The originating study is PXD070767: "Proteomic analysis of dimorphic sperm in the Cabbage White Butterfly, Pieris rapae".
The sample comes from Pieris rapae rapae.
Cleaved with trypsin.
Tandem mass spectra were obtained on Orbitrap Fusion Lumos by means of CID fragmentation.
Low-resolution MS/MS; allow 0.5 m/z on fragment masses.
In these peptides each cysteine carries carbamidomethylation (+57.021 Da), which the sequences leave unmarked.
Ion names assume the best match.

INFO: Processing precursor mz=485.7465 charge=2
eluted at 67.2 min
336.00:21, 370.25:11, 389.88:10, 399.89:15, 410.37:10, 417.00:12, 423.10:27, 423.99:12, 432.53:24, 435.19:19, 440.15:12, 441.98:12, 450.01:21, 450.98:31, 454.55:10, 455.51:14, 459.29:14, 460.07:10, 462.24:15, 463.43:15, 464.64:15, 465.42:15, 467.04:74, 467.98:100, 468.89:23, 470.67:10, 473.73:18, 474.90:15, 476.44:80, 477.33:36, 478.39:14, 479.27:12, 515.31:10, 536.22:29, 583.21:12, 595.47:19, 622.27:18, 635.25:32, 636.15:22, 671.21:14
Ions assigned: 423.10 is y3; 536.22 is y4; 635.25 is y5; 336.00 is b3; 476.44 is p-H2O²⁺
Best match: DGYVIFEK
Confidence: 95%
Modified residues: none
Formula: C46H67N9O14
Theoretical neutral mass: 969.4807 Da
Bond coverage: 3 of 7
Observed mass: 969.478 Da
Order not shown by the fragments: D1-Y3, F6-K8